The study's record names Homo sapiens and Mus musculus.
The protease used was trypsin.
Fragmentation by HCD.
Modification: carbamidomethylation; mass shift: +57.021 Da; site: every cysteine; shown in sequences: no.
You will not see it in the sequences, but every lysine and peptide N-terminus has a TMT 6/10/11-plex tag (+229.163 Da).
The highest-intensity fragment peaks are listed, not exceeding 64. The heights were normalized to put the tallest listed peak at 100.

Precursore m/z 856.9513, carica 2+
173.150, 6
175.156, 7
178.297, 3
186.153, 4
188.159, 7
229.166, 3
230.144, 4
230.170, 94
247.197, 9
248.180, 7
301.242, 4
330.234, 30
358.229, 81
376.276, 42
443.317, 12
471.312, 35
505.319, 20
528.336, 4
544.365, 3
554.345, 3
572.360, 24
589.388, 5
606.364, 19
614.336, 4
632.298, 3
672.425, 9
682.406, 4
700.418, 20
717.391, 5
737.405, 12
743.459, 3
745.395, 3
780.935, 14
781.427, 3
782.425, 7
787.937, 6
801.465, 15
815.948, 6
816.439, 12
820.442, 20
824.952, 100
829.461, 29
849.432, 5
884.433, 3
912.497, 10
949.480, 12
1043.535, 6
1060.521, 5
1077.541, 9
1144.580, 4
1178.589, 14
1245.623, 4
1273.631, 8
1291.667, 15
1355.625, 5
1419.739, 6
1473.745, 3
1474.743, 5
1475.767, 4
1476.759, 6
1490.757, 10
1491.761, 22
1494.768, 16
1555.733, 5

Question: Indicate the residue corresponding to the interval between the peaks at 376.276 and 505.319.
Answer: Gap: 129.043 | Match: glutamate (E) | Residue mass: 129.043

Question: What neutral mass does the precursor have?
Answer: A neutral mass of 1711.888 Da follows from (m/z − 1.00728) × 2.

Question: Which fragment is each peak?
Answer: 376.276 y1; 505.319 y2; 606.364 y3; 737.405 y4; 884.433 y5; 358.229 b1; 471.312 b2; 572.360 b3; 700.418 b4; 829.461 b5; 820.442 y5-CH4SO; 949.480 y6-CH4SO; 1077.541 y7-CH4SO; 1178.589 y8-CH4SO; 1291.667 y9-CH4SO; 554.345 b3-H2O; 682.406 b4-H2O; 912.497 b6-CH4SO; 1043.535 b7-CH4SO; 1144.580 b8-CH4SO; 1273.631 b9-CH4SO; 330.234 a1; 443.317 a2; 544.365 a3; 672.425 a4; 801.465 a5; 824.952 p-CH4SO++; 230.170 whole tag

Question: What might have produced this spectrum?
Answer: QLTQEM(+15.99)MTEK - confident

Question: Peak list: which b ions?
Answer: b1, b2, b3, b4 and b5.

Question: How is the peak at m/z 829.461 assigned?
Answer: That peak, m/z 829.461, is b5: the first 5 residues (QLTQE), charge 1+.